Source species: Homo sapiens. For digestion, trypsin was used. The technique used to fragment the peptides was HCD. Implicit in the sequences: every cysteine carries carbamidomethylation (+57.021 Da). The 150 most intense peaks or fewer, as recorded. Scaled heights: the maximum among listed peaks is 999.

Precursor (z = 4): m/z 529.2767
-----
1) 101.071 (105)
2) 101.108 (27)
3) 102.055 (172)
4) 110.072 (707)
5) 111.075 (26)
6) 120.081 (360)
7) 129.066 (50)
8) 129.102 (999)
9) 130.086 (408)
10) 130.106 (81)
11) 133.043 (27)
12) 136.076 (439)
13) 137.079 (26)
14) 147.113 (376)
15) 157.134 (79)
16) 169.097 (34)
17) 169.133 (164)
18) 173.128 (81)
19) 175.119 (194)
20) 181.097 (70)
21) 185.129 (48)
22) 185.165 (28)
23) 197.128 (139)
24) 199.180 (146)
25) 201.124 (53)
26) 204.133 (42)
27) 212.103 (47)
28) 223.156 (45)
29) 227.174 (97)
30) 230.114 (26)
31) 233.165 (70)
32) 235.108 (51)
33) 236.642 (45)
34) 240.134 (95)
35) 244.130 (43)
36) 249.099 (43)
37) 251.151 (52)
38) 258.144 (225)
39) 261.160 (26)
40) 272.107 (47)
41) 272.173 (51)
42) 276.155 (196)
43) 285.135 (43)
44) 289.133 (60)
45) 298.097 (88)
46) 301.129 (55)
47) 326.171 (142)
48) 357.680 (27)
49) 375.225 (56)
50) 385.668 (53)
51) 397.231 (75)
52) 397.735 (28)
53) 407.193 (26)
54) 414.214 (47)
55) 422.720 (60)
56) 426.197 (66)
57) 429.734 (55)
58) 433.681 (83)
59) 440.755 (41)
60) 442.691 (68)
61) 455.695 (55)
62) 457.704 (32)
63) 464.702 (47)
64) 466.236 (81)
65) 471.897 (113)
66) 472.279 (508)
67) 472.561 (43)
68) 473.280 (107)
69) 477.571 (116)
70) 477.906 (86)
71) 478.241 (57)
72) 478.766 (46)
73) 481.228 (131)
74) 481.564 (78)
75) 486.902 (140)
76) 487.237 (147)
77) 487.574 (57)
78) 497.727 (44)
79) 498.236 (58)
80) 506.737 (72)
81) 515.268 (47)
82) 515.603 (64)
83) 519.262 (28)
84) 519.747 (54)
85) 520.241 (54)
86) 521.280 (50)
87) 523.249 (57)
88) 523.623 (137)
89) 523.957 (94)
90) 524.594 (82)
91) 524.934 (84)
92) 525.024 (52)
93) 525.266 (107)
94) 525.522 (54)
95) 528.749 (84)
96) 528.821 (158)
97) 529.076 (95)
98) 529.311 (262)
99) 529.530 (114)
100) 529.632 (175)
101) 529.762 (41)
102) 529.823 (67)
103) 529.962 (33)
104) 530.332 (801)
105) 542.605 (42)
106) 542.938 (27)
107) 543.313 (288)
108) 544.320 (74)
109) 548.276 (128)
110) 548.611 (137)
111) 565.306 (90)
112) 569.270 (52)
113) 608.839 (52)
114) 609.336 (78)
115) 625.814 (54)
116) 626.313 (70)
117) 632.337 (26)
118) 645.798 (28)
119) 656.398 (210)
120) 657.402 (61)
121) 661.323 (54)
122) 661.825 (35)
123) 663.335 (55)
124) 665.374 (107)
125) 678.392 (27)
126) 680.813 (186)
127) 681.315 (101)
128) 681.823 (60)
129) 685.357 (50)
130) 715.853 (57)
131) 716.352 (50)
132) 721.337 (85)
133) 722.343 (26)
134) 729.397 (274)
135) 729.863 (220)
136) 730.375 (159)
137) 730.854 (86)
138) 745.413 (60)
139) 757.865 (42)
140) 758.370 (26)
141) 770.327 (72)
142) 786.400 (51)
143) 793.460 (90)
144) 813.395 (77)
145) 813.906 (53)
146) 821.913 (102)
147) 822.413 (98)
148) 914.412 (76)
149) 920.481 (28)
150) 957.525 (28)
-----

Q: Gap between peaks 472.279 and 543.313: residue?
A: The gap is 71.034, which matches alanine (A), residue mass 71.037.

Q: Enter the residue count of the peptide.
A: 17 residues long.

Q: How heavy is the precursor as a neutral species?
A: Applying (m/z − 1.00728) × 4 yields 2113.078 Da.

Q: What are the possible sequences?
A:
1. KCHTQDKFIYHLAPVEK [99%]

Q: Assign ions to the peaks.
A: y1 (147.11); y2 (276.16); y3 (375.23); y4 (472.28); y4 2+ (236.64); y5 (543.31); y6 (656.40); y7 (793.46); y7 2+ (397.23); y8 2+ (478.77); y10 2+ (608.84); y15 3+ (609.34); b2 (289.13); b3 (426.20); b6 (770.33); b6 2+ (385.67); b8 2+ (523.25); b10 2+ (661.32); b11 2+ (729.86); b11 3+ (486.90); b12 2+ (786.40); b12 3+ (524.59); b13 2+ (821.91); b13 3+ (548.28); y1-H2O (129.10); y1-NH3 (130.09); y2-H2O (258.14); b2-NH3 (272.11); b11-NH3 2+ (721.34); b13-NH3 2+ (813.40); a1 (101.11); precursor-NH3 4+ (525.02); internal LA-CO (157.13); internal AP (169.10); internal PV-CO (169.13); internal LA (185.13); internal PV (197.13); internal TQ-H2O (212.10); internal HL-CO (223.16); internal TQ (230.11); internal FI-CO (233.17); internal DK (244.13); internal HL (251.15); internal FI (261.16); internal CH (298.10); internal YH (301.13); internal PVE (326.17); internal IYH (414.21); imm. Q (101.07); imm. E (102.06); imm. H (110.07); imm. F (120.08); imm. C(cam) (133.04); imm. Y (136.08); imm. H M+1 (111.08); y1-H2O M+1 (130.11); imm. Y M+1 (137.08); y7 2+ M+1 (397.74); y4 M+1 (473.28); b11 3+ M+1 (487.24); b11 3+ M+2 (487.57); y5 M+1 (544.32); b13 3+ M+1 (548.61); y6 M+1 (657.40); b10 2+ M+1 (661.83); b13 2+ M+1 (822.41)